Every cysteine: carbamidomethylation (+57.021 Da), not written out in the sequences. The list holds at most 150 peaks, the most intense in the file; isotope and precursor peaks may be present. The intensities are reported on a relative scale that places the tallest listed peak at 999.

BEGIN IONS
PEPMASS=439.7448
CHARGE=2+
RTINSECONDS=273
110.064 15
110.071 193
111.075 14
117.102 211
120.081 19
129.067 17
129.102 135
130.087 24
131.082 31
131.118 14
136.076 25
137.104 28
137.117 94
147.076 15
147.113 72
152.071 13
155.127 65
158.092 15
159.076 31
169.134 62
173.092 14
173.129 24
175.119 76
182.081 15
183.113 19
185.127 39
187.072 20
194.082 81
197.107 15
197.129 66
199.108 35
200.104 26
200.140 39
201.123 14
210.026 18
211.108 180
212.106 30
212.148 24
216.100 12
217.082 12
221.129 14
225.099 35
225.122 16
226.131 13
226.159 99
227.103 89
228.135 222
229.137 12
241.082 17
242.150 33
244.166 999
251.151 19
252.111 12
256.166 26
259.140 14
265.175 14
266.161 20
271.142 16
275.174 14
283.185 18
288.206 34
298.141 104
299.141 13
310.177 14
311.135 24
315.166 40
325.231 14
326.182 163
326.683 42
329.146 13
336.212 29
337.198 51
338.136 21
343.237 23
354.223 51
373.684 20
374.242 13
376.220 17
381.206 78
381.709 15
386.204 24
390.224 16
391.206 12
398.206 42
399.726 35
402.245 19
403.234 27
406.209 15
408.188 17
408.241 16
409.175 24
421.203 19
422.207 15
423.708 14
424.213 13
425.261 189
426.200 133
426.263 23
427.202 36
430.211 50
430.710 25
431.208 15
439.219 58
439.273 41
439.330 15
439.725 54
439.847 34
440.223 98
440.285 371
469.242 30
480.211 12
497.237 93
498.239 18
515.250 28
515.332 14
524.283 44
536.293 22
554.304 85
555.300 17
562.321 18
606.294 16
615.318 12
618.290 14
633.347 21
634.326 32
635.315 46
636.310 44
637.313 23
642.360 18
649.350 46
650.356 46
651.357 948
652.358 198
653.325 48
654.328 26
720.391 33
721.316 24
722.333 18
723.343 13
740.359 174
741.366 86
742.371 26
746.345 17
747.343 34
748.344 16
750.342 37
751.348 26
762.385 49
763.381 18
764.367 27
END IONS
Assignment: VQPEAQAK[Label:13C(6)15N(2)]
Estimated probability: 99%
Precursor error: +0.2 ppm
Intensity explained: 38%
Bond coverage: 6 of 7
Species: Homo sapiens
Measured neutral mass: 877.475 Da
Stretches of unproven order: V1-Q2
Explained peaks:
* 155.127 = y1
* 354.223 = y3
* 425.261 = y4
* 554.304 = y5
* 651.357 = y6
* 326.182 = y6(2+)
* 228.135 = b2
* 653.325 = b6
* 137.117 = y1-H2O
* 336.212 = y3-H2O
* 337.198 = y3-NH3
* 536.293 = y5-H2O
* 633.347 = y6-H2O
* 634.326 = y6-NH3
* 762.385 = y7-NH3
* 381.206 = y7-H2O(2+)
* 211.108 = b2-NH3
* 635.315 = b6-H2O
* 200.140 = a2
* 271.142 = int(AQA)
* 298.141 = int(PEA)
* 311.135 = int(EAQ-H2O)
* 329.146 = int(EAQ)
* 426.200 = int(QPEA)
* 497.237 = int(PEAQA)
* 229.137 = b2+i
* 299.141 = int(PEA)+i
* 326.683 = y6(2+)+i
* 381.709 = y7-H2O(2+)+i
* 426.263 = y4+i
* 427.202 = int(QPEA)+i
* 498.239 = int(PEAQA)+i
* 652.358 = y6+i
* 654.328 = b6+i
* 763.381 = y7-NH3+i

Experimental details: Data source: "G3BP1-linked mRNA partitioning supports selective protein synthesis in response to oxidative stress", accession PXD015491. Taxon: Homo sapiens. Recorded for this sample: strain: PC-3; material: cells; extract: streptavidin pull-down of APEX-biotinylated proteins; silac mix: light empty-vector APEX control and heavy APEX-G3BP1. The protein sample was treated with trypsin for digestion. Instrument: Orbitrap Fusion Lumos, HCD.